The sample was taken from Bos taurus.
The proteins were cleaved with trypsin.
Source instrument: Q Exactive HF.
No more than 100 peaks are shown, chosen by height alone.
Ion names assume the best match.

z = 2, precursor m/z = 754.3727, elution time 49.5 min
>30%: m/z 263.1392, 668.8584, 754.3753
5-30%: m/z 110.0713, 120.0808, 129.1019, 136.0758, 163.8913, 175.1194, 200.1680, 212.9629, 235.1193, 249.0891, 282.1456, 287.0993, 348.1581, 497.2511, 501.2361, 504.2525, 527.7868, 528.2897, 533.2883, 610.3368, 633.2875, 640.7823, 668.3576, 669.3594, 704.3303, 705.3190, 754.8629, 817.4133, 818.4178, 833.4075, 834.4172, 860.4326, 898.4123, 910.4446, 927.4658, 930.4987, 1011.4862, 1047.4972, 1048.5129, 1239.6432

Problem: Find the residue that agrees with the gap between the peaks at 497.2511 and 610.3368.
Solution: That is a gap of 113.0857, so it matches leucine or isoleucine (L/I) (residue mass 113.0841).

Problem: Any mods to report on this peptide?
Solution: Yes, report oxidation on M1.

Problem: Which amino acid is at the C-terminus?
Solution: Phenylalanine, F.

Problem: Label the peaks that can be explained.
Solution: y2 at 263.1392, y4 at 497.2511, y5 at 610.3368, y9 at 910.4446, y10 at 1047.4972, b2 at 249.0891, b3 at 348.1581, b9 at 898.4123, b10 at 1011.4862, parent^2 at 754.3753, imm. H at 110.0713, imm. F at 120.0808

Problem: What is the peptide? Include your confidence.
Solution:
#1 M(+15.99)TVIHGGADIPHPF (0.99)

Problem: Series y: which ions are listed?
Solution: y2, y4, y5, y9 and y10.